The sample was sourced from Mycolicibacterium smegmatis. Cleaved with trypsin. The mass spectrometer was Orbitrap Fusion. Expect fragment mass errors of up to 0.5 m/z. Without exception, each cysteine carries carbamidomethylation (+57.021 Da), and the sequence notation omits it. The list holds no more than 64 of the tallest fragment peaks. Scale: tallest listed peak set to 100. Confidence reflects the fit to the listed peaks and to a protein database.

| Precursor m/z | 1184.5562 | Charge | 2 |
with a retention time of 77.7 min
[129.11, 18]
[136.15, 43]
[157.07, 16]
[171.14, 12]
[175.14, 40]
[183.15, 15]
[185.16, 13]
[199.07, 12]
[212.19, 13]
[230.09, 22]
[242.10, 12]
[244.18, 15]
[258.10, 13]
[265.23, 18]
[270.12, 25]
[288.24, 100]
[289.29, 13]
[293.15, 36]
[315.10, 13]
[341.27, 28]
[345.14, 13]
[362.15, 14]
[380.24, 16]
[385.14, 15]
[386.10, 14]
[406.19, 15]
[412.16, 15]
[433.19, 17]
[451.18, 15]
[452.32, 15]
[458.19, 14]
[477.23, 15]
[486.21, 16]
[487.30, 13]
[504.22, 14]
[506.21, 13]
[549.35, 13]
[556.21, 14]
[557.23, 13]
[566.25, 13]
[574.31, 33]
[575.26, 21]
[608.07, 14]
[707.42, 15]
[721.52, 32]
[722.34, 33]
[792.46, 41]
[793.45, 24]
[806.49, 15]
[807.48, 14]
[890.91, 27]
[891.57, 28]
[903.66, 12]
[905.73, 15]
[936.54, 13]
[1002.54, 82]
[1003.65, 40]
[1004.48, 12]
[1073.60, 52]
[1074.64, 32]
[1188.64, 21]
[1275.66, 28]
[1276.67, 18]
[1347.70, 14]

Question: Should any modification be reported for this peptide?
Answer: No, none to report.

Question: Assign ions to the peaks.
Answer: 157.07 [y1-H2O] | 175.14 [y1] | 265.23 [a2] | 288.24 [y2] | 293.15 [b2] | 362.15 [b3-H2O] | 380.24 [b3] | 433.19 [b4-H2O] | 451.18 [b4] | 504.22 [b5-H2O] | 574.31 [y5] | 707.42 [b8] | 721.52 [y6] | 792.46 [y7] | 793.45 [y7 isotope] | 806.49 [b9] | 1002.54 [y9] | 1003.65 [y9 isotope] | 1073.60 [y10] | 1074.64 [y10 isotope] | 1188.64 [y11] | 1275.66 [y12] | 1276.67 [y12 isotope]

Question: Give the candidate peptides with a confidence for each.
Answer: YESAAAGGVDTASDAPIAFGNDLR
Probability correct: 99%
Alternatives: n/a